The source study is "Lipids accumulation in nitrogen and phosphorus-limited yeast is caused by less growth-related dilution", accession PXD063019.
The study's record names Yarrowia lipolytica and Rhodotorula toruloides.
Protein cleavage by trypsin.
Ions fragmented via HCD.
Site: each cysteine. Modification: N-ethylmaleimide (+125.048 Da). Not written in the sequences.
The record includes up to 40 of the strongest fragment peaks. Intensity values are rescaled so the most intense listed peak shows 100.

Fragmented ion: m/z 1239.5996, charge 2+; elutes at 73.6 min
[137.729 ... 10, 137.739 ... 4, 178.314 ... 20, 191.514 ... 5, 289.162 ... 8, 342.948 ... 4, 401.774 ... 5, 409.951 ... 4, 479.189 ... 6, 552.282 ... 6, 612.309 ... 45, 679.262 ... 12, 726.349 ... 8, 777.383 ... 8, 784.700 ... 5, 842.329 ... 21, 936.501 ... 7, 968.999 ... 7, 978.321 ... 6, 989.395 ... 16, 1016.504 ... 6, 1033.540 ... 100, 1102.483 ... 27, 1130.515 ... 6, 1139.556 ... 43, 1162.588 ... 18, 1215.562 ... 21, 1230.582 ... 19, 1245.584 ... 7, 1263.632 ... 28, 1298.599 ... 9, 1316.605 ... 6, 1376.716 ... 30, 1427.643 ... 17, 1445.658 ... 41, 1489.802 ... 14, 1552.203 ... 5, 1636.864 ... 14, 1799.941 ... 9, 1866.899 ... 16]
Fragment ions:
289.162: y2
612.309: y5
726.349: y6
936.501: y8
1033.540: y9
1162.588: y10
1263.632: y11
1376.716: y12
1489.802: y13
1636.864: y14
1799.941: y15
968.999: y16²⁺
1139.556: y19²⁺
679.262: b6
842.329: b7
989.395: b8
1102.483: b9
1215.562: b10
1316.605: b11
1445.658: b12
1866.899: b16
1016.504: y9-NH3
1298.599: b11-H2O
1427.643: b12-H2O
1230.582: parent-H2O²⁺
479.189: int(PEDH)
Sequences that fit:
1) AEPEDHYFLLTEPPLNPPENR - 99%
PTMs: none
Formula: C112H164N28O36
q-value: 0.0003
Order taken from the database: A1-E2, P3-D5, P14-L15, P17-E19, N20-R21